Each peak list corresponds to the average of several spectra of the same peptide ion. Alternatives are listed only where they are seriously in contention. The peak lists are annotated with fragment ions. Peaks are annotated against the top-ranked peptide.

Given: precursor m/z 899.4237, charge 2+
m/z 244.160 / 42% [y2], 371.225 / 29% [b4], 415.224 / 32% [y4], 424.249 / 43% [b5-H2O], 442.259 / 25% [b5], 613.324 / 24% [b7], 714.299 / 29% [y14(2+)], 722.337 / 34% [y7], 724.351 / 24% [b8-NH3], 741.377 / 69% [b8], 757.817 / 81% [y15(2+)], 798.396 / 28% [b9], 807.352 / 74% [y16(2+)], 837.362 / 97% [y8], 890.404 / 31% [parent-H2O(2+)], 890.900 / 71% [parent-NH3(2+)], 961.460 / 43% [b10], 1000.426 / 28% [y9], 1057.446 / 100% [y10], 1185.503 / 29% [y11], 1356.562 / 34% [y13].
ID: AIVSAGNQGYN[Deamidated]GSYGNPK
Assignment confidence: 99%
Lower-ranked matches: none close
Modifications: deamidation on N11; Formula: C77H116N22O28; Intensity explained: 100%; Backbone bonds with an ion: 11 of 17

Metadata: Source organism: Zea mays. Ions fragmented via CID.